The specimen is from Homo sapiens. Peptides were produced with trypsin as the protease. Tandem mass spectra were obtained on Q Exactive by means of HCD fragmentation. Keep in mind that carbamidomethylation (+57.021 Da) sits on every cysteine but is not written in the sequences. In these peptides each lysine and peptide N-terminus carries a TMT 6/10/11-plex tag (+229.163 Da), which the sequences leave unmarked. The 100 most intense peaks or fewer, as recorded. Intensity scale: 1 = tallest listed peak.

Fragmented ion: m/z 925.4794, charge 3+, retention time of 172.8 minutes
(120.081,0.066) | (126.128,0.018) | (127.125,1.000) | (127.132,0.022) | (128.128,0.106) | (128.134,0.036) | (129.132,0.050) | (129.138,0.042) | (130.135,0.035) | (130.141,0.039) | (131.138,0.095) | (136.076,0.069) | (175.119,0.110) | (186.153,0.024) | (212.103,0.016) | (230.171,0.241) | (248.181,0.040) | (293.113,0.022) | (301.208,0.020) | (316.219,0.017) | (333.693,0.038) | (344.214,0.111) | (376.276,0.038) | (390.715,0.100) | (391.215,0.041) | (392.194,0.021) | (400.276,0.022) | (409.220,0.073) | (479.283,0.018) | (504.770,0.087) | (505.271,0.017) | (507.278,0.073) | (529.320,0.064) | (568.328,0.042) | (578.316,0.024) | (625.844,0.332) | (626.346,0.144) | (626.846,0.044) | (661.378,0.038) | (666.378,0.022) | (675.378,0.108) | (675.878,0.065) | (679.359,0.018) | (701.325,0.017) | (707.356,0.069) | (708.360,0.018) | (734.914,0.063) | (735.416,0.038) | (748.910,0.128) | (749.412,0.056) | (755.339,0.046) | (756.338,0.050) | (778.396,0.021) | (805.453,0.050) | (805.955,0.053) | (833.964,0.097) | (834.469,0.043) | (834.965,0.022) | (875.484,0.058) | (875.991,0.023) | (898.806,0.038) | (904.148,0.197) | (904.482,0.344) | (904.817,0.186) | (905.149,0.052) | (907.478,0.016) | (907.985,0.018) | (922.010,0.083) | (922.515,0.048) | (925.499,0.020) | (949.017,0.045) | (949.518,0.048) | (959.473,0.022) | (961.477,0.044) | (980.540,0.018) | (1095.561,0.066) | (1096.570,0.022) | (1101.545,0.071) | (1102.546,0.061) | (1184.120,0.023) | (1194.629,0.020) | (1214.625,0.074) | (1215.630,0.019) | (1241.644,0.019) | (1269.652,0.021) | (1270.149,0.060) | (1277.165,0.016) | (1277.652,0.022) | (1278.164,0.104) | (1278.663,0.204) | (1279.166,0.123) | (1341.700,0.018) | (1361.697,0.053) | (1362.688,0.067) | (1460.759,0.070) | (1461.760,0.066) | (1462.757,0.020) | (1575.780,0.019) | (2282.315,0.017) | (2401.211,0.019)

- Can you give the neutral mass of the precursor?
  2773.416 Da = 3 × (m/z − 1.00728).

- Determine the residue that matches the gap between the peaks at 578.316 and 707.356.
  A difference of 129.040 is observed; it matches glutamate (E), residue mass 129.043.

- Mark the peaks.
  175.119 -> y1; 409.220 -> y3; 701.325 -> y5; 961.477 -> y7; 344.214 -> b1; 507.278 -> b2; 578.316 -> b3; 707.356 -> b4; 778.396 -> b5; 568.328 -> b6++; 625.844 -> b7++; 675.378 -> b8++; 748.910 -> b9++; 805.453 -> b10++; 833.964 -> b11++; 907.478 -> b12++; 392.194 -> y3-NH3; 1101.545 -> y9-CH4SO; 1214.625 -> y10-CH4SO; 1361.697 -> y11-CH4SO; 1460.759 -> y12-CH4SO; 1575.780 -> y13-CH4SO; 666.378 -> b8-H2O++; 316.219 -> a1; 479.283 -> a2; 679.359 -> a4; 904.148 -> p-CH4SO+++; 120.081 -> immonium F; 136.076 -> immonium Y; 230.171 -> intact tag; 126.128 -> reporter ion; 127.125 -> reporter ion; 127.132 -> reporter ion; 128.128 -> reporter ion; 128.134 -> reporter ion; 129.132 -> reporter ion; 129.138 -> reporter ion; 130.135 -> reporter ion; 130.141 -> reporter ion; 131.138 -> reporter ion; 626.346 -> b7++ iso1; 626.846 -> b7++ iso2; 675.878 -> b8++ iso1; 708.360 -> b4 iso1; 749.412 -> b9++ iso1; 805.955 -> b10++ iso1; 834.469 -> b11++ iso1; 834.965 -> b11++ iso2; 904.482 -> p-CH4SO+++ iso1; 904.817 -> p-CH4SO+++ iso2; 905.149 -> p-CH4SO+++ iso3; 907.985 -> b12++ iso1; 1102.546 -> y9-CH4SO iso1; 1215.630 -> y10-CH4SO iso1; 1461.760 -> y12-CH4SO iso1; 1462.757 -> y12-CH4SO iso2

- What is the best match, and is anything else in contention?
  * NYAEAKDVFLGM[Oxidation]FLYEYAR (near certain, 99%)